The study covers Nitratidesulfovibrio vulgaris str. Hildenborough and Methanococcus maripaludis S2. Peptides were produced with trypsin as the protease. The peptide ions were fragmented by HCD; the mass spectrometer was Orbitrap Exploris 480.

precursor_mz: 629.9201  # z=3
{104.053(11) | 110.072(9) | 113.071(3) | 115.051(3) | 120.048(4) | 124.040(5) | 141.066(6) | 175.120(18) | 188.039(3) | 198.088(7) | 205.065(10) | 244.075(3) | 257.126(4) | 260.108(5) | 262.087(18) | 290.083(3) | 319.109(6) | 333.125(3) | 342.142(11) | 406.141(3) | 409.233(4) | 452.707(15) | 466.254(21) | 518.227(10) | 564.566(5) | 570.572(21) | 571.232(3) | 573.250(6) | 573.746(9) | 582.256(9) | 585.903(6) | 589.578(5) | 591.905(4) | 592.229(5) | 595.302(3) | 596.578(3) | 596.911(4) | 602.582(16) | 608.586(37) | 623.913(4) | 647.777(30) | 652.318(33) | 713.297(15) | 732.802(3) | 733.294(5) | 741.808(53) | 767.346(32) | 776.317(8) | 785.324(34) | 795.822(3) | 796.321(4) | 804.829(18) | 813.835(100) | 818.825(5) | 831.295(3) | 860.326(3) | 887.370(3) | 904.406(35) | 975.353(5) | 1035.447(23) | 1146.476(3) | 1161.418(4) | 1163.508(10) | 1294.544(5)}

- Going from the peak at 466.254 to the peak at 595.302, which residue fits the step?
  The interval measures 129.048 and matches glutamate (E), residue mass 129.043.

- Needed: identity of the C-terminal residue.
  Arginine [R].

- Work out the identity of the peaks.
  y_1 +R = 175.120, y_3 +PH = 409.233, y_4 +G = 466.254, y_5 +E = 595.302, y_6 +G = 652.318, y_7 +D = 767.346, y_8 +H = 904.406, y_8(2+) = 452.707, y_9 +M = 1035.447, y_9(2+) = 518.227, y_10 +Q = 1163.508, y_10(2+) = 582.256, y_11 +M = 1294.544, y_11(2+) = 647.777, y_12(2+) +M = 713.297, y_13(2+) +G = 741.808, y_14(2+) +S = 785.324, y_15(2+) +G = 813.835, y_16(3+) +M(+15.99) = 591.905, b_2 +GG = 115.051, b_3 +M(+15.99) = 262.087, b_4 +G = 319.109, b_5 +S = 406.141, y_10-NH3 = 1146.476, y_10-H2O(2+) = 573.250, y_10-NH3(2+) = 573.746, y_13-H2O(2+) = 732.802, y_13-NH3(2+) = 733.294, y_14-H2O(2+) = 776.317, y_15-H2O(2+) = 804.829, b_3-CH4SO = 198.088, b_3-H2O = 244.075, b_5-CH4SO = 342.142, prec-CH4SO(3+) = 608.586, prec-H2O(3+) = 623.913, internal GM(+15.99) = 205.065, internal MQ = 260.108, internal GSGM = 333.125, immonium M = 104.053, immonium H = 110.072

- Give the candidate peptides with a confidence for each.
  GGM(+15.99)GSGMMQMHDGEGPHR
Certainty: very strong, 99%